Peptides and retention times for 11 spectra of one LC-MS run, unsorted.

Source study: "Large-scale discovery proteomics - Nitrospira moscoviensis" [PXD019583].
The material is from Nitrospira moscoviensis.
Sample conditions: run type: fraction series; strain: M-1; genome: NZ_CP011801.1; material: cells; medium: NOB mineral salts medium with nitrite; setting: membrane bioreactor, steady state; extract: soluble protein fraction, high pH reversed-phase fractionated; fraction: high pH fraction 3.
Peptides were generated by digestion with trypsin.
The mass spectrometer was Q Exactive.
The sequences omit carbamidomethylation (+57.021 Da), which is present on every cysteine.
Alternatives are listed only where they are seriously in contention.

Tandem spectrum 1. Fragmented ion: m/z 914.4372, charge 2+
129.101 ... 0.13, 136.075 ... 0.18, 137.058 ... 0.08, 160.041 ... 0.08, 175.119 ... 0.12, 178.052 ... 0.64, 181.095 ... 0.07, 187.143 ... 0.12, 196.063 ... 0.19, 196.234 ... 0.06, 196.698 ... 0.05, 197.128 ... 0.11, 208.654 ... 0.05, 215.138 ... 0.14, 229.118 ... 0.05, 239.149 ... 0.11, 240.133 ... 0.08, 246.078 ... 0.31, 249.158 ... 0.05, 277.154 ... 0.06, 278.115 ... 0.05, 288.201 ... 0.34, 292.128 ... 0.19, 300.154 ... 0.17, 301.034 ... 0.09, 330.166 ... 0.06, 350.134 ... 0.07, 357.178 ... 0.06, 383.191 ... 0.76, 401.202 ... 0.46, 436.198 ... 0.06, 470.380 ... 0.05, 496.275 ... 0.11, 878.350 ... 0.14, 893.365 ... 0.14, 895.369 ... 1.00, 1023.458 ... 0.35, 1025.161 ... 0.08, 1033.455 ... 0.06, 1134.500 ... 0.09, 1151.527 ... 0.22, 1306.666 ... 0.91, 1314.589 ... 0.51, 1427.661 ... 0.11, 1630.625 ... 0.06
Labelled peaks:
- y1 +R, 175.119
- y3 +TC, 436.198
- y7, 895.369
- y8 +K, 1023.458
- y9 +Q, 1151.527
- y10 +Y, 1314.589
- y11 +I, 1427.661
- b3 +ADI, 300.154
- b4 +T, 401.202
- y7-NH3, 878.350
- y9-NH3, 1134.500
- b4-H2O, 383.191
- b5-H2O, 496.275
- int(IT-CO), 187.143
- int(IT-H2O), 197.128
- int(IT), 215.138
- int(DI), 229.118
- int(IY-CO), 249.158
- int(IY), 277.154
- int(YQ), 292.128
- int(DIT), 330.166
- imm. Y, 136.075
Peptide call: ADITIYQKPTCTTCR (0.99)
Eluted at 35.1 min

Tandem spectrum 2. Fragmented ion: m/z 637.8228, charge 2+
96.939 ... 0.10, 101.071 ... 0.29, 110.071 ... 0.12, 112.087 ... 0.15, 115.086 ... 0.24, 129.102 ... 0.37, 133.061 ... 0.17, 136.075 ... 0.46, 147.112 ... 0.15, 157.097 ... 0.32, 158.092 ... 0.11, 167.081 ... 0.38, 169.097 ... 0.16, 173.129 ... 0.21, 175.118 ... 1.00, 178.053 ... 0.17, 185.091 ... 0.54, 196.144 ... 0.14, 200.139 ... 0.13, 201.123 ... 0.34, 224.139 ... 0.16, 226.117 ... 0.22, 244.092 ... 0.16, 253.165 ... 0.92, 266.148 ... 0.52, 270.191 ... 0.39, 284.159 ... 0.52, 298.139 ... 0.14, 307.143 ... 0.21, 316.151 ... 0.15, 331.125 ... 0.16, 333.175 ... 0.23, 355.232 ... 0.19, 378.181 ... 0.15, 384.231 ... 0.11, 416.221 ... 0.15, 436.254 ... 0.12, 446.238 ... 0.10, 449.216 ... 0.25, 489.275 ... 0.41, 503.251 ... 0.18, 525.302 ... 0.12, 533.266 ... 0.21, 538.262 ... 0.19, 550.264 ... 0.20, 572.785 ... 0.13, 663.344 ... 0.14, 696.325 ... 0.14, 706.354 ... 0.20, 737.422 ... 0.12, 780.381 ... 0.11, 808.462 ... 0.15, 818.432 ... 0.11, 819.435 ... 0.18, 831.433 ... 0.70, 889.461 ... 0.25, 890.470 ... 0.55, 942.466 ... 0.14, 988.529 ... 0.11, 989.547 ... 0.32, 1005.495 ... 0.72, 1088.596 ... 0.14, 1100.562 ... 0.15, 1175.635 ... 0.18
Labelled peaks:
- y1 +K, 147.112
- y2 +C, 307.143
- y3 +A, 378.181
- y4 +A, 449.216
- y5 +T, 550.264
- y6 +L, 663.344
- y8 +PA, 831.433
- y8 2+, 416.221
- b2 +LS, 201.123
- b3 +D, 316.151
- y1-H2O, 129.102
- y9-NH3, 942.466
- b3-H2O, 298.139
- a2, 173.129
- imm. Q, 101.071
Peptide call: LSDQPALTAACK (0.99)
Likely also present: LRPQLEAYER [z=2] - y1 175.118, b2 270.191, y4 538.262, y6 780.381, b7 808.462, y8 1005.495
Eluted at 31.6 min

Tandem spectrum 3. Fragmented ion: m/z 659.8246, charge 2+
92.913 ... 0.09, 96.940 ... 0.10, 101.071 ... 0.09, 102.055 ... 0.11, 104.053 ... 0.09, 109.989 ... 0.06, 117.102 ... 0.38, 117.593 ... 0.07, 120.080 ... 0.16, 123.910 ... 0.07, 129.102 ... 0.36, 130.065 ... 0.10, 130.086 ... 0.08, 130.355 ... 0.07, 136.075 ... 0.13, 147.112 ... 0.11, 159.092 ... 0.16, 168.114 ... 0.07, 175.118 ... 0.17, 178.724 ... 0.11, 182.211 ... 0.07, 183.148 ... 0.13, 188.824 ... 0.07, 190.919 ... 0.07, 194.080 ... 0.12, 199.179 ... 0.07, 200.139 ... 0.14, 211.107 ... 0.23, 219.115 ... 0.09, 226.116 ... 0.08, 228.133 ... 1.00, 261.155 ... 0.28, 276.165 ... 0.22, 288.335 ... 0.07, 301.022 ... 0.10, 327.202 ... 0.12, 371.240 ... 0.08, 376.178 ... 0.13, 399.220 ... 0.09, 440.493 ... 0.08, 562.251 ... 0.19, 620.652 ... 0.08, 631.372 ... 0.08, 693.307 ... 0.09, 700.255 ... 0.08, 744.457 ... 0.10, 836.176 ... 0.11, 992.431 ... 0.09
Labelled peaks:
- y1 +K, 147.112
- y2 +N, 261.155
- y3 +D, 376.178
- y5 +MW, 693.307
- b2 +VQ, 228.133
- b3 +V, 327.202
- y1-H2O, 129.102
- y1-NH3, 130.086
- b2-NH3, 211.107
- a2, 200.139
- int(VIDA), 399.220
- imm. Q, 101.071
- imm. M, 104.053
- imm. W, 159.092
Peptide call: VQVIDAMWDNK (0.99)
Eluted at 63.5 min

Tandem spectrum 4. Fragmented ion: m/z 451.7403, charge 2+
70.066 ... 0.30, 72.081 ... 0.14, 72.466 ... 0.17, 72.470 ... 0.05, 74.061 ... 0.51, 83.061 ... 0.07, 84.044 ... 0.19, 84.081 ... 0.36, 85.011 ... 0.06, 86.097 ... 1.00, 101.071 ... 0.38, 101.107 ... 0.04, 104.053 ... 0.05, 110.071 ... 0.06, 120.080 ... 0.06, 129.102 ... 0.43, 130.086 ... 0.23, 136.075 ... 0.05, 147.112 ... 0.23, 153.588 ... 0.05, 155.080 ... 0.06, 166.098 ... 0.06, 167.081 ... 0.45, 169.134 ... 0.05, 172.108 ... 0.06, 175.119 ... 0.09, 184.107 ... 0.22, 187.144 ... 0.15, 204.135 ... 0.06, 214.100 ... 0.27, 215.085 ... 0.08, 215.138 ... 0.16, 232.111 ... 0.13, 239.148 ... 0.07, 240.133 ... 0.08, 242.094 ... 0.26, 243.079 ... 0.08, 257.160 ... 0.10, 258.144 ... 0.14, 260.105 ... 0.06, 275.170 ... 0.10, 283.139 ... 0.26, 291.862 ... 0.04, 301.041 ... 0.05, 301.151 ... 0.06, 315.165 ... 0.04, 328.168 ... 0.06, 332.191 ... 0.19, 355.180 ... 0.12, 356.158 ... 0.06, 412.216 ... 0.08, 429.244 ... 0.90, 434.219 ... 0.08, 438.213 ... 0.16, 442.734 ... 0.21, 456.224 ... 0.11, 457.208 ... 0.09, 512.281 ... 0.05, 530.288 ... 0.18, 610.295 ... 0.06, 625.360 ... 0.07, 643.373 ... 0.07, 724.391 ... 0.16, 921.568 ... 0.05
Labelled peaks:
- y1 +K, 147.112
- y2 +Q, 275.170
- y3 +G, 332.191
- y4 +P, 429.244
- y5 +T, 530.288
- y6 +L, 643.373
- b2 +QM, 260.105
- y1-H2O, 129.102
- y1-NH3, 130.086
- y2-H2O, 257.160
- y2-NH3, 258.144
- y3-NH3, 315.165
- y4-NH3, 412.216
- y5-H2O, 512.281
- y6-H2O, 625.360
- b2-H2O, 242.094
- b2-NH3, 243.079
- b3-H2O, 355.180
- b3-NH3, 356.158
- b4-H2O, 456.224
- b4-NH3, 457.208
- b6-H2O, 610.295
- a1, 101.071
- a2, 232.111
- p-H2O 2+, 442.734
- int(PG), 155.080
- int(LT-CO), 187.144
- int(LT), 215.138
- int(PGQ), 283.139
- imm. P, 70.066
- imm. T, 74.061
- imm. Q-NH3, 84.044
- imm. K-NH3, 84.081
- imm. L/I, 86.097
- imm. K, 101.107
- imm. M, 104.053
Peptide call: QMLTPGQK (0.99)
Eluted at 13.9 min

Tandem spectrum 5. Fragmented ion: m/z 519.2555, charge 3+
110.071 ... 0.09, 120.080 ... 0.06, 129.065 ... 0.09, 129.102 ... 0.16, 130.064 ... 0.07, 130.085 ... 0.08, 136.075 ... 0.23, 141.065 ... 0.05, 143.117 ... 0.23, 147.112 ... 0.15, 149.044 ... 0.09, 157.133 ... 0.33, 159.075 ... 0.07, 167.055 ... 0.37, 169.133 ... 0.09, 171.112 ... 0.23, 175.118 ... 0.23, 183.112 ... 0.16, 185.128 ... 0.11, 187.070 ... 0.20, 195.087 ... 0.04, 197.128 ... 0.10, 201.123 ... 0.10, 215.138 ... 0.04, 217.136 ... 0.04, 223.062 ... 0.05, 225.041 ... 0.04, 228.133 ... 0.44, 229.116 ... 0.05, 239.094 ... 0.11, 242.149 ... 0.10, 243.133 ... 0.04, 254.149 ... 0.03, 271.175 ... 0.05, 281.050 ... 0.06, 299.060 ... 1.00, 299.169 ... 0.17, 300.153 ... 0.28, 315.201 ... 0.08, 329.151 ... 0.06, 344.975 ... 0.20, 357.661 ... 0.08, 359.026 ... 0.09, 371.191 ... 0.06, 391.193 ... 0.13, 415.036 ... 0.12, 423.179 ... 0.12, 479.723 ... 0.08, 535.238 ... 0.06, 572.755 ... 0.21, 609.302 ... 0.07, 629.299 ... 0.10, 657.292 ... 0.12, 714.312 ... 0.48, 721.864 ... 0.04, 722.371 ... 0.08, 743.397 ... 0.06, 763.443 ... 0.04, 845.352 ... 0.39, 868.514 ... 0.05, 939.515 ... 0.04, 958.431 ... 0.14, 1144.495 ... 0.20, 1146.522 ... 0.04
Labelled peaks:
- y1 +R, 175.118
- y3 +SE, 391.193
- y5 +HE, 657.292
- y5 2+, 329.151
- y6 +G, 714.312
- y6 2+, 357.661
- y7 +M, 845.352
- y7 2+, 423.179
- y8 +L, 958.431
- y8 2+, 479.723
- y10 +GE, 1144.495
- y10 2+, 572.755
- y11 2+ +I, 629.299
- b2 +GA, 129.065
- b3 +V, 228.133
- b4 +A, 299.169
- y9-H2O 2+, 535.238
- a4, 271.175
- int(AVA), 242.149
- int(IGE), 300.153
- int(AIGE), 371.191
- imm. H, 110.071
Peptide call: GAVAIGELMGHESER (0.99)
Eluted at 48.0 min

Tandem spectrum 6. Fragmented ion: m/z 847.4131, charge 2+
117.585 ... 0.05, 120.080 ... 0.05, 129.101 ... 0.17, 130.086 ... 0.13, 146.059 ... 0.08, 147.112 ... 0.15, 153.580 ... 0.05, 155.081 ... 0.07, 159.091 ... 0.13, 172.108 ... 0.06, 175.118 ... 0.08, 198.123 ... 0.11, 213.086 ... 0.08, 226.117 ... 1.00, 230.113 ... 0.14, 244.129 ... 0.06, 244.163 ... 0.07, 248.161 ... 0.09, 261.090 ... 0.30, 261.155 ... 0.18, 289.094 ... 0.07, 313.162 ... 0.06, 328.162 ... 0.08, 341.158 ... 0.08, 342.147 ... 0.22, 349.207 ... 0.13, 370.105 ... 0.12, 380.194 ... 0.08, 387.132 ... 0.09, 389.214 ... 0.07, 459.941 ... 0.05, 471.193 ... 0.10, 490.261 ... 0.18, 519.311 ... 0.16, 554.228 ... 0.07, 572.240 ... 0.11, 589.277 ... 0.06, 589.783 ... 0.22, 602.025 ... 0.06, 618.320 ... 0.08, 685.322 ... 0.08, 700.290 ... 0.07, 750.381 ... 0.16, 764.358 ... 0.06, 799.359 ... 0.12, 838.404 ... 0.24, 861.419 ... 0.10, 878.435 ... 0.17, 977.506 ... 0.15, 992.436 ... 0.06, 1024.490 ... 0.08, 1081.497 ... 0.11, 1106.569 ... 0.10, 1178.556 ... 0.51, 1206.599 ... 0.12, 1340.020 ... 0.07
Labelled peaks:
- y1 +K, 147.112
- y2 +T, 248.161
- y3 +T, 349.207
- y5 +GL, 519.311
- y7 +CA, 750.381
- y8 +Q, 878.435
- y9 +V, 977.506
- y11 +TQ, 1206.599
- y1-H2O, 129.101
- y1-NH3, 130.086
- y8-NH3, 861.419
- b3-H2O, 341.158
- b3-NH3, 342.147
- b4-NH3, 471.193
- b5-NH3, 572.240
- b6-NH3, 700.290
- b7-NH3, 799.359
- p-H2O 2+, 838.404
- int(CAG), 289.094
Peptide call: QVMETQVQCAGLTTK (0.99)
Eluted at 61.8 min

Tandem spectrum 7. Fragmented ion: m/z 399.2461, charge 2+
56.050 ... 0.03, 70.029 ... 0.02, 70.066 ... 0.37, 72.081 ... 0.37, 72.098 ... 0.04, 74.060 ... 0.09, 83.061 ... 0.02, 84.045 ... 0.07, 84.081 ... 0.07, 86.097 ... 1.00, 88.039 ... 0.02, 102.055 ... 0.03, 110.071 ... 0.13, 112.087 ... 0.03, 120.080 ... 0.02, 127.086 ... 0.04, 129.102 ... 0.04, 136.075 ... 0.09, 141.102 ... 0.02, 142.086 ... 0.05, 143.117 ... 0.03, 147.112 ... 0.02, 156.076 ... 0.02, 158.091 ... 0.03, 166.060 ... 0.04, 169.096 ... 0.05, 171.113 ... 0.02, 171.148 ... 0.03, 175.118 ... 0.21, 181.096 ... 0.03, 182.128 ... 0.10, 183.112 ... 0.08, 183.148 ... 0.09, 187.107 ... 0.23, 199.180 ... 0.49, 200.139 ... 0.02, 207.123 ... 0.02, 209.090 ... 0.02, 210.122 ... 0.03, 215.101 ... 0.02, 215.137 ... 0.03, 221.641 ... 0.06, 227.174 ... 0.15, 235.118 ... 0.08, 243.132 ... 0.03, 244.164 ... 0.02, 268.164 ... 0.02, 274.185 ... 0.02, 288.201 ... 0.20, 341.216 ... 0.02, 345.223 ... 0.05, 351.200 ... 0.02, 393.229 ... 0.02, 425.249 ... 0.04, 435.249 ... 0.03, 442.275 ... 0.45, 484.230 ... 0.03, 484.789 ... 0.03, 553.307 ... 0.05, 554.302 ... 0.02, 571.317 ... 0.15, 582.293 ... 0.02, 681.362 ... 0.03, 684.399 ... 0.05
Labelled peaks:
- y1 +R, 175.118
- y2 +V, 274.185
- y3 +A, 345.223
- y4 +P, 442.275
- y4 2+, 221.641
- y5 +E, 571.317
- y6 +L, 684.399
- b2 +LL, 227.174
- y1-NH3, 158.091
- y4-NH3, 425.249
- y5-H2O, 553.307
- a2, 199.180
- int(PA-CO), 141.102
- int(AV-CO), 143.117
- int(PA), 169.096
- int(AV), 171.113
- int(LE-CO), 215.137
- int(LE), 243.132
- int(PAV), 268.164
- imm. P, 70.066
- imm. V, 72.081
- imm. E-H2O, 84.045
- imm. L/I, 86.097
- imm. E, 102.055
- imm. R-NH3, 112.087
Peptide call: LLEPAVR (0.99)
Eluted at 26.3 min

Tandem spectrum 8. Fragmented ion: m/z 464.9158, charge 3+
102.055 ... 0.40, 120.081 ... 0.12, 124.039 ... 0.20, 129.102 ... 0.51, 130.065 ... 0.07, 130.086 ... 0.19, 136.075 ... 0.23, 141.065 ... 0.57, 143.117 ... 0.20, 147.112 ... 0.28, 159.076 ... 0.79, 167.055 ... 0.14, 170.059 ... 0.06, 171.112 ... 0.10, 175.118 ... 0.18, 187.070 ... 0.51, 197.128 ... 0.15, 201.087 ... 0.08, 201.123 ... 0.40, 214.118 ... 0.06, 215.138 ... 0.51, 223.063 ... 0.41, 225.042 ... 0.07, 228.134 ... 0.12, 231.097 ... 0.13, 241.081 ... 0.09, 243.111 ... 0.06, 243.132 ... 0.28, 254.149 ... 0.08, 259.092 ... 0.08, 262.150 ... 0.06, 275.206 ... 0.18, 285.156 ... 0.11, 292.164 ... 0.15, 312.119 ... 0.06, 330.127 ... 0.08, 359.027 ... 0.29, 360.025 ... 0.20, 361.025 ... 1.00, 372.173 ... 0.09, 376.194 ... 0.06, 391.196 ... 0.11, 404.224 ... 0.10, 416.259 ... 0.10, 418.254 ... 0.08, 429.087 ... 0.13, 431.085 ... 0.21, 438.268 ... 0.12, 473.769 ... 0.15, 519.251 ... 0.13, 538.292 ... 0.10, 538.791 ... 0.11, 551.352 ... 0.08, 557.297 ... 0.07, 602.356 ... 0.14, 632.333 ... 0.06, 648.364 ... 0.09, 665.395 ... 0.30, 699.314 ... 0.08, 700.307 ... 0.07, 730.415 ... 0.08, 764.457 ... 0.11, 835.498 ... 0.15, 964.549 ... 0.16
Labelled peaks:
- y1 +K, 147.112
- y2 +K, 275.206
- y3 +Y, 438.268
- y4 +L, 551.352
- y5 +N, 665.395
- y6 +V, 764.457
- y7 +A, 835.498
- y7 2+, 418.254
- y8 +E, 964.549
- b2 +GE, 187.070
- y1-H2O, 129.102
- y1-NH3, 130.086
- y5-NH3, 648.364
- y8-H2O 2+, 473.769
- y9-H2O 2+, 538.292
- a2, 159.076
- int(AVN), 285.156
- int(EEA-H2O), 312.119
- int(EEA), 330.127
- int(ELE), 372.173
- int(NLY), 391.196
- imm. E, 102.055
- imm. Y, 136.075
- y9-H2O 2+ M+1, 538.791
Peptide call: GELEEAVNLYKK (0.99)
Eluted at 49.8 min

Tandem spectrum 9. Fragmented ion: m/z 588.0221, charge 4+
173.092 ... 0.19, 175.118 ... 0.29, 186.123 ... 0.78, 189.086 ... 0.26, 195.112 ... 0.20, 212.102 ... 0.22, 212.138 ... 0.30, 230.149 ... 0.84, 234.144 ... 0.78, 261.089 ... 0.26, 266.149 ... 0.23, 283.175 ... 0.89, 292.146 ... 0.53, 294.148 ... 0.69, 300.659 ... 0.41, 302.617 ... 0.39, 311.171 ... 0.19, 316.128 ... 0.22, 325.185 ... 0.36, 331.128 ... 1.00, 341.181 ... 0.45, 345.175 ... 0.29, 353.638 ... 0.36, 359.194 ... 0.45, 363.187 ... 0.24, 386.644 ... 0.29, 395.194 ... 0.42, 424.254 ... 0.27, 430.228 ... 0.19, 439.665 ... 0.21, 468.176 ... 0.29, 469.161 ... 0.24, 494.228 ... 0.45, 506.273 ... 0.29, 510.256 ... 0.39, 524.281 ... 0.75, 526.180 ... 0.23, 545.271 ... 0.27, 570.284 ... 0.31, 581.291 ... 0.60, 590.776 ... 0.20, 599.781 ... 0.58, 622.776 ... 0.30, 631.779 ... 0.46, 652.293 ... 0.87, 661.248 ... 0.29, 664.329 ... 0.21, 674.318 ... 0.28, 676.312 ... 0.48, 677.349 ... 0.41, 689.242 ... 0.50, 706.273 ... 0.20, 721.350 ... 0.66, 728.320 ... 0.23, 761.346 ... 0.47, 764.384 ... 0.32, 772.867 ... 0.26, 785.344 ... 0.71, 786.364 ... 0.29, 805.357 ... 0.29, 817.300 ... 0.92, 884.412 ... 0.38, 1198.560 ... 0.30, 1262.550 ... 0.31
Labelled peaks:
- y2 +M[Oxidation]K, 294.148
- y3 2+ +E, 212.102
- y4 +A, 494.228
- y6 +GT, 652.293
- y12, 1262.550
- y12 2+, 631.779
- y15 2+ +PGK, 772.867
- b2 +TK, 230.149
- b3 +E, 359.194
- b4 +W, 545.271
- b5 +M, 676.312
- b6 +E, 805.357
- y4-CH4SO, 430.228
- y12-CH4SO, 1198.560
- y12-CH4SO 2+, 599.781
- y12-H2O 2+, 622.776
- b2-H2O, 212.138
- b3-H2O, 341.181
- b7-H2O, 884.412
- int(PPA), 266.149
- int(PGK), 283.175
- int(PPAE), 395.194
Peptide call: TKEWMEPGKPPAESEGTAEM[Oxidation]K (0.99)
Likely also present: GGGCHGYQYGM[Oxidation]AFESK [z=3] - y2 234.144, y3 363.187, b5 469.161, y4 510.256, b6 526.180, y5 581.291, b7 689.242, y7 785.344, b8 817.300
Eluted at 32.5 min

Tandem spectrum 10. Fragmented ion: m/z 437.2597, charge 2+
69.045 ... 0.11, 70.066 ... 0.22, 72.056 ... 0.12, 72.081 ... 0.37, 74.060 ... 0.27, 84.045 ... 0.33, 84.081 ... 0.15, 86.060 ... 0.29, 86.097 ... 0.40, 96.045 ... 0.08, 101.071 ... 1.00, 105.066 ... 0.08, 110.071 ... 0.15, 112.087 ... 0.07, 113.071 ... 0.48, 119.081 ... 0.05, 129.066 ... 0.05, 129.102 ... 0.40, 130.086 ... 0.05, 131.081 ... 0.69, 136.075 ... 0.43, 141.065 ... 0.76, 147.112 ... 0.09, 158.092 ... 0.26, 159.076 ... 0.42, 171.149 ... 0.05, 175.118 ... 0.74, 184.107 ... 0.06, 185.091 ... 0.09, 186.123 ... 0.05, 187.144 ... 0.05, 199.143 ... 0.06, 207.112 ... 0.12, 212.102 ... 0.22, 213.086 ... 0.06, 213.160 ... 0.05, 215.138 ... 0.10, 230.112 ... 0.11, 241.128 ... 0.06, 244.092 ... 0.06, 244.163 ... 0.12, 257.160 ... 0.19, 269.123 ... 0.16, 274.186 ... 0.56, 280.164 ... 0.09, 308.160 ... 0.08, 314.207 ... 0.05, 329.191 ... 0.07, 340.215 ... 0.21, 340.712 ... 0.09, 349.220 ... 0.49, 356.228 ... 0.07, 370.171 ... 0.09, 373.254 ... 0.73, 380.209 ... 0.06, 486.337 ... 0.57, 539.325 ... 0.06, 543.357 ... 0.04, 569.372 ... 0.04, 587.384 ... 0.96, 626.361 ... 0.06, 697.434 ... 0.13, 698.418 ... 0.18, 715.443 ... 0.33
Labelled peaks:
- y1 +R, 175.118
- y2 +V, 274.186
- y3 +V, 373.254
- y4 +L, 486.337
- y5 +T, 587.384
- y6 +Q, 715.443
- b2 +GT, 159.076
- y1-NH3, 158.092
- y2-NH3, 257.160
- y3-NH3, 356.228
- y5-H2O, 569.372
- y6-H2O, 697.434
- y6-NH3, 698.418
- y6-H2O 2+, 349.220
- b2-H2O, 141.065
- b3-H2O, 269.123
- b4-H2O, 370.171
- a2, 131.081
- int(VV-CO), 171.149
- int(TL-CO), 187.144
- int(VV), 199.143
- int(TQ-H2O), 212.102
- int(LV), 213.160
- int(TL), 215.138
- int(TQ), 230.112
- int(TLV), 314.207
- imm. V, 72.081
- imm. T, 74.060
- imm. Q-NH3, 84.045
- imm. L/I, 86.097
- imm. Q, 101.071
- imm. R-NH3, 112.087
Peptide call: GTQTLVVR (0.99)
Eluted at 17.3 min

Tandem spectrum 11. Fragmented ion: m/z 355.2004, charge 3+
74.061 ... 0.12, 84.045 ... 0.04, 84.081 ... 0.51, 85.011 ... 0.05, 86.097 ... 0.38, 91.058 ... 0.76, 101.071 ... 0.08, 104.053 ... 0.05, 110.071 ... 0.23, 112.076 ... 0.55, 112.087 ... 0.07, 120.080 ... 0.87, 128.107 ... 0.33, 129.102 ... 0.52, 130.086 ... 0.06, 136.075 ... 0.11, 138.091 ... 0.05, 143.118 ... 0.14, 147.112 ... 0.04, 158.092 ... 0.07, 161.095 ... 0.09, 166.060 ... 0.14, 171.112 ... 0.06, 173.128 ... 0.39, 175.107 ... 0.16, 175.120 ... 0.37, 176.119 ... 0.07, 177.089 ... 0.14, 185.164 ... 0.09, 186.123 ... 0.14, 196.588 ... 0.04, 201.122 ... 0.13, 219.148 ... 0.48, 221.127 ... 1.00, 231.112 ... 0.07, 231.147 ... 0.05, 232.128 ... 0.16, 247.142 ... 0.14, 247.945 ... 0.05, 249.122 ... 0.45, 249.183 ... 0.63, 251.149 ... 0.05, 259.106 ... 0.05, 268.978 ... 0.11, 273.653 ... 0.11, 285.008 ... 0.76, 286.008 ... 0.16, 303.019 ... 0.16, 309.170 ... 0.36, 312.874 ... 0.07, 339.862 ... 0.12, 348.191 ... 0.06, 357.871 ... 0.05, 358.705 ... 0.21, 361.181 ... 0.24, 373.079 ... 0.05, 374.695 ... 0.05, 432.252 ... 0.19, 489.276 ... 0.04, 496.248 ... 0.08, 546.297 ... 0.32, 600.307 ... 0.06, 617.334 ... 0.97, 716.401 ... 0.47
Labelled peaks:
- y1 +R, 175.120
- y3 +GE, 361.181
- y4 +K, 489.276
- y5 +G, 546.297
- y5 2+, 273.653
- y6 +A, 617.334
- y6 2+, 309.170
- y7 +V, 716.401
- y7 2+, 358.705
- b2 +VT, 201.122
- b3 +F, 348.191
- y1-NH3, 158.092
- y6-NH3, 600.307
- a2, 173.128
- imm. T, 74.061
- imm. E-H2O, 84.045
- imm. K-NH3, 84.081
- imm. R-NH3, 112.087
- imm. F, 120.080
Peptide call: VTFVAGKGER (0.99)
Eluted at 14.4 min